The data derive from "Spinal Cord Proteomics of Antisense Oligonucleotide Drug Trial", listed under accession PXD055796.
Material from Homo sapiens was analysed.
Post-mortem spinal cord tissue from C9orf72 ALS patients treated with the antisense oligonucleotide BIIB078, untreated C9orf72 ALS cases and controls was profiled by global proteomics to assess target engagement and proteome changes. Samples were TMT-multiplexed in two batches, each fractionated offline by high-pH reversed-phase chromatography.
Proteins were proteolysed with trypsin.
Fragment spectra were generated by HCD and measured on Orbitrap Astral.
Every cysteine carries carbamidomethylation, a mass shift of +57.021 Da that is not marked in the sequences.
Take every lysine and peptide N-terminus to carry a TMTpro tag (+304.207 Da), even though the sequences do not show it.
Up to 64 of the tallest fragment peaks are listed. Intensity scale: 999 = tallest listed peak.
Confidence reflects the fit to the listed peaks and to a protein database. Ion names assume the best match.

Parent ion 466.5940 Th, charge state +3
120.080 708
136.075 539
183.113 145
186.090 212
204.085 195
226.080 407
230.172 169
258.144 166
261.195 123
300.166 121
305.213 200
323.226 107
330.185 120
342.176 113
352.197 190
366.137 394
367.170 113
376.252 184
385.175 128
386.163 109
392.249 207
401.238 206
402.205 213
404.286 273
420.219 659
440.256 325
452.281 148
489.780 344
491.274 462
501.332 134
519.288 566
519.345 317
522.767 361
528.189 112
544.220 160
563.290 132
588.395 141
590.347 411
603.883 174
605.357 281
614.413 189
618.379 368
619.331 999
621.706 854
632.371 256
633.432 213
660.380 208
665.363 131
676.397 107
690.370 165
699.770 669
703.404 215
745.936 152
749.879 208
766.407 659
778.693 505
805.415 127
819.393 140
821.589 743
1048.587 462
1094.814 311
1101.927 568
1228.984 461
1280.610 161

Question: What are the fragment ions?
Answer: 120.080 imm(F), 258.144 internal-VGT, 305.213 cleaved tag, 376.252 b1, 402.205 y4-H2O, 420.219 y4, 491.274 b2, 519.288 y5, 619.331 b3, 632.371 y6, 766.407 b4

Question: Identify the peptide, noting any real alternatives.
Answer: ADQFLVGTSR, high

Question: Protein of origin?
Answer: Echinoderm microtubule-associated protein-like 4 (EML4, Q9HC35), residues 563 to 572.

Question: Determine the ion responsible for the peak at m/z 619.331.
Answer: The peak at m/z 619.331 comes from b3, that is, the first 3 residues (ADQ), charge 1+.